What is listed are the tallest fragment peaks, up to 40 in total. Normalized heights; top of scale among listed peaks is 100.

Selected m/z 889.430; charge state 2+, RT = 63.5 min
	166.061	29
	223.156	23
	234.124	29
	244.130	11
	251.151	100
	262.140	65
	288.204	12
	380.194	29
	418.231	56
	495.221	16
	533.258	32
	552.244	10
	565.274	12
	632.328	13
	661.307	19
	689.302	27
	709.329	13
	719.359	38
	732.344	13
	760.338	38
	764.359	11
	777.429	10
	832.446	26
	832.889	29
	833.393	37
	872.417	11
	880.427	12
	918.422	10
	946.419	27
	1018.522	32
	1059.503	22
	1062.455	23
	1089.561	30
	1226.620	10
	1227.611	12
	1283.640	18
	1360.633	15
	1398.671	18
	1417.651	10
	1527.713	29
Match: LHEDGHAWLSVDGVDK
Certainty: 99%
Chemical formula: C78H116N22O26
Precursor neutral mass: 1776.845 Da
Order not shown by the fragments: D15-K16
What each peak is:
	166.061	29 "unassigned"
	223.156	23 "a2"
	234.124	29 "unassigned"
	244.130	11 "y2-H2O"
	251.151	100 "b2"
	262.140	65 "y2"
	288.204	12 "unassigned"
	380.194	29 "b3"
	418.231	56 "y4"
	495.221	16 "b4"
	533.258	32 "y5"
	552.244	10 "b5"
	565.274	12 "unassigned"
	632.328	13 "y6"
	661.307	19 "a6"
	689.302	27 "b6"
	709.329	13 "b13^2+"
	719.359	38 "y7"
	732.344	13 "a7"
	760.338	38 "b7"
	764.359	11 "y14^2+"
	777.429	10 "unassigned"
	832.446	26 "y8"
	832.889	29 "y15^2+"
	833.393	37 "y15^2+ isotope"
	872.417	11 "unassigned"
	880.427	12 "p-H2O^2+"
	918.422	10 "a8"
	946.419	27 "b8"
	1018.522	32 "y9"
	1059.503	22 "b9"
	1062.455	23 "unassigned"
	1089.561	30 "y10"
	1226.620	10 "y11"
	1227.611	12 "unassigned"
	1283.640	18 "y12"
	1360.633	15 "b12"
	1398.671	18 "y13"
	1417.651	10 "b13"
	1527.713	29 "y14"

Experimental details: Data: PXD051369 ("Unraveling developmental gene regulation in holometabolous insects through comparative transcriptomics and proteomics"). Origin (species): Bombyx mori. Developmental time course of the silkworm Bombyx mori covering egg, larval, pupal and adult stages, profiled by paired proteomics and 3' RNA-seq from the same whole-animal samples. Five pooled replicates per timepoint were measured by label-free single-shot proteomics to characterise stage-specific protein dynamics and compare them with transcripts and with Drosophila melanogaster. Sample details: material: whole animal; time: pupa, day 3 post-pupation; stage: pupa. Digest: trypsin. Run on Orbitrap Exploris 480, fragmented with HCD.